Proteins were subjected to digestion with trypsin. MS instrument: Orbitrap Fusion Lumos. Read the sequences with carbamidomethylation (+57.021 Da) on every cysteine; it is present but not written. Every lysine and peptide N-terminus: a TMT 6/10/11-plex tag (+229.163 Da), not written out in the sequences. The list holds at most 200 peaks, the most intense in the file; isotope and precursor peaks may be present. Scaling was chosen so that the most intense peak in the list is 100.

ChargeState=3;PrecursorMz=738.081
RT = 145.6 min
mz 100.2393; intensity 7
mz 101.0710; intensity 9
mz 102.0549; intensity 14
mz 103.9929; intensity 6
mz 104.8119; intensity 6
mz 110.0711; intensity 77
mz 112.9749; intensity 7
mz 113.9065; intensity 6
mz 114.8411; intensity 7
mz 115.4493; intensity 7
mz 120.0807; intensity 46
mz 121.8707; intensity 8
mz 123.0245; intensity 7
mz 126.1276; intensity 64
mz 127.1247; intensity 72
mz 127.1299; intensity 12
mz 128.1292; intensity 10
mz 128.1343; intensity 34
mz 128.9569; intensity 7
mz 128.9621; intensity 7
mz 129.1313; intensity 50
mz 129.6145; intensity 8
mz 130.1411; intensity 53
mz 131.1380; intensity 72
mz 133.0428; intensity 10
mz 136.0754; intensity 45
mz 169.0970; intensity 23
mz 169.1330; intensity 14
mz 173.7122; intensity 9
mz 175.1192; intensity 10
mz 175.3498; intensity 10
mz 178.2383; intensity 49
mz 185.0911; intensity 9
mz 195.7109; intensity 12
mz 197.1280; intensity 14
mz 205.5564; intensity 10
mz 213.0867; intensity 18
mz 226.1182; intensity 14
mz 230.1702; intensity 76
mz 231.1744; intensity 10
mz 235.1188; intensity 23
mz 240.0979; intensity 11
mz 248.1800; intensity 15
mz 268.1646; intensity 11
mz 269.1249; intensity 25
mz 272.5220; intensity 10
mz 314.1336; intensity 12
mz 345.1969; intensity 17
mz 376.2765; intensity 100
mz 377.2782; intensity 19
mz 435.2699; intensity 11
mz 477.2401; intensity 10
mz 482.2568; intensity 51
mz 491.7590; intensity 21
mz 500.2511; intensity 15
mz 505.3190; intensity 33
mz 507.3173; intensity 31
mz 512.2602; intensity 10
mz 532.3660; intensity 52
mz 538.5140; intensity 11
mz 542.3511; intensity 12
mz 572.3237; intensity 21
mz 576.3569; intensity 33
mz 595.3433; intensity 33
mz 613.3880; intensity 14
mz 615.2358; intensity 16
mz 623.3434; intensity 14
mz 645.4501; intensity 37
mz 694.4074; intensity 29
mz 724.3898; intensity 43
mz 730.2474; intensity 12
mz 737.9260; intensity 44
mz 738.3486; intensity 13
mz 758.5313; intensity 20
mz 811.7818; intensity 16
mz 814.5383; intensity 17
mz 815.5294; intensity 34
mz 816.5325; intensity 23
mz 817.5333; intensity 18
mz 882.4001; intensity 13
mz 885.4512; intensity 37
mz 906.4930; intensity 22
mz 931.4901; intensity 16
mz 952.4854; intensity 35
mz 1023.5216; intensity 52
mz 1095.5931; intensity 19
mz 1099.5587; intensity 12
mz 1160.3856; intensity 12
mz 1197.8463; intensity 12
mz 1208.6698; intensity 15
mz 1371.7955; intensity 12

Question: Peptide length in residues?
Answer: 16 residues long.

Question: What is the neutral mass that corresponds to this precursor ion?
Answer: From (m/z − 1.00728) × 3 we get 2211.221 Da.

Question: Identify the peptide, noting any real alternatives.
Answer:
- VMYTPMAPGNYLIGVK, confident, 99%

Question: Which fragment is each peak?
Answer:
| m/z | ion |
|---|---|
| 376.2765 | y1 |
| 532.3660 | y3 |
| 645.4501 | y4 |
| 758.5313 | y5 |
| 623.3434 | b3 |
| 724.3898 | b4 |
| 952.4854 | b6 |
| 1023.5216 | b7 |
| 595.3433 | a3 |
| 226.1182 | int. APG |
| 269.1249 | int. PGN |
| 136.0754 | immonium Y |
| 230.1702 | intact tag |
| 126.1276 | tag reporter |
| 127.1247 | tag reporter |
| 127.1299 | tag reporter |
| 128.1292 | tag reporter |
| 128.1343 | tag reporter |
| 129.1313 | tag reporter |
| 130.1411 | tag reporter |
| 131.1380 | tag reporter |
| 231.1744 | intact tag M+1 |
| 377.2782 | y1 M+1 |

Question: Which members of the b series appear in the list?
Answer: b3, b4, b6 and b7.